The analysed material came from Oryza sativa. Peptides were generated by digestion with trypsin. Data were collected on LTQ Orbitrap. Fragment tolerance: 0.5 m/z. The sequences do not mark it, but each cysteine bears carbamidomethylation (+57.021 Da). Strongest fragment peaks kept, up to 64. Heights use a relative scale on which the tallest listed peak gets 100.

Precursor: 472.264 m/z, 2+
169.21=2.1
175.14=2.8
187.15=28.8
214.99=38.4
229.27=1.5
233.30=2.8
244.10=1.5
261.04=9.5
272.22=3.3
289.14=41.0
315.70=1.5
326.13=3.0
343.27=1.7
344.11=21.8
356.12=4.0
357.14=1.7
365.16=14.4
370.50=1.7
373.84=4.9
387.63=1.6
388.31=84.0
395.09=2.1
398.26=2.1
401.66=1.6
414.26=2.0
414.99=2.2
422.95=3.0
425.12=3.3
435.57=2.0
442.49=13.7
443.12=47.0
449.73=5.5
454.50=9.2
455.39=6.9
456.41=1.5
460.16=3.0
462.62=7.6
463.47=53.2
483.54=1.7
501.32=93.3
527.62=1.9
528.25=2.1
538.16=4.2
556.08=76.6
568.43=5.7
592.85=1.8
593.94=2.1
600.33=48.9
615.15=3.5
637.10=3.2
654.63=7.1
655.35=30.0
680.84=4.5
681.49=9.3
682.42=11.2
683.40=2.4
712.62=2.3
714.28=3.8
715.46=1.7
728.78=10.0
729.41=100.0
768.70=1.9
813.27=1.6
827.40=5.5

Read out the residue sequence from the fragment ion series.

Given a precursor m/z of 472.264 and a charge of 2+, the neutral mass equals 942.513 Da.

y ladder, starting at 19.018 for water plus a proton, read from the C-terminus:
y1 175.14: +156.12 = R
y2 289.14: +114.00 = N
y3 388.31: +99.17 = V
y4 501.32: +113.01 = L/I
y5 600.33: +99.01 = V
y6 729.41: +129.08 = E
How far from the last y ion to MH+? 214.11 = a gap, perhaps D + V, or L/I + T

b ions in order from the N-terminus, measured from a proton (1.007):
b2 214.99: +213.98 = a gap, perhaps D + V, or L/I + T
b3 344.11: +129.12 = E
b4 443.12: +99.01 = V
b6 655.35: +212.23 = a gap, perhaps D + P, or L/I + V
MH+ less water exceeds the last b ion by 270.16, corresponding to a gap, perhaps N + R

These steps get as far as (213.98 Da)EVLVNR, leaving the gaps open. I and L are not distinguished.

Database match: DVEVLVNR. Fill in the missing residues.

DV weighs 214.095, for the gap of 213.98.
Peptide mass: 942.513 Da (calculated).

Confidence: 99%
Peak labels: 175.14 is y1; 289.14 is y2; 388.31 is y3; 501.32 is y4; 600.33 is y5; 729.41 is y6; 365.16 is y6^2; 214.99 is b2; 344.11 is b3; 443.12 is b4; 655.35 is b6; 326.13 is b3-18; 425.12 is b4-18; 187.15 is a2; 528.25 is a5; 463.47 is parent-18^2